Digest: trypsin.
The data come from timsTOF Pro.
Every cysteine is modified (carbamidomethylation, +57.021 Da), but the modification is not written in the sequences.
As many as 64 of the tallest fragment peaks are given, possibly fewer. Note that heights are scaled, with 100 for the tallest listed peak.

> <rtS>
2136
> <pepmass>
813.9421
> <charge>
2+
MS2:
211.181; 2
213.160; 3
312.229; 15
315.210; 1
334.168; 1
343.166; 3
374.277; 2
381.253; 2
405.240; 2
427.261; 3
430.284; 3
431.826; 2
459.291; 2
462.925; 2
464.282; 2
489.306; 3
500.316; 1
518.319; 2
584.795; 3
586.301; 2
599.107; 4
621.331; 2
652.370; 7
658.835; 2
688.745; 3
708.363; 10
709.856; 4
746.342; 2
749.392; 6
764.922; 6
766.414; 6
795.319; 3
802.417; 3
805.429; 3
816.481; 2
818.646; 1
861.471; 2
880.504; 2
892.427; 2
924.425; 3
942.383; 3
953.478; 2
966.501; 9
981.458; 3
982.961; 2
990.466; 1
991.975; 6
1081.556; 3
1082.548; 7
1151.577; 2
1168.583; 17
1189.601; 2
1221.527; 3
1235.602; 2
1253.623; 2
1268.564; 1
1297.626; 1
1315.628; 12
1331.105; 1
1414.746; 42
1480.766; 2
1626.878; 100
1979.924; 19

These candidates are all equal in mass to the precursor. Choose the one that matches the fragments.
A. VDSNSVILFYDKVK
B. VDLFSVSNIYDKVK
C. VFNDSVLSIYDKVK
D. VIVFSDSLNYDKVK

D
Totals of matched b and y ions: 5 for A, 5 for B, 5 for C and 15 for D.

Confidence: 99%
Assigned peaks: [(1626.878, "parent"), (1414.746, "y12"), (1168.583, "y10"), (312.229, "b3"), (1315.628, "y11"), (652.370, "y5"), (766.414, "y6"), (749.392, "y6-NH3"), (1081.556, "y9"), (213.160, "b2"), (584.795, "y10(2+)"), (805.429, "parent-NH3(2+)"), (489.306, "y4"), (861.471, "b8"), (374.277, "y3"), (1151.577, "y10-NH3"), (1235.602, "b11-H2O"), (459.291, "b4"), (1253.623, "b11"), (1480.766, "b13"), (1297.626, "y11-H2O")]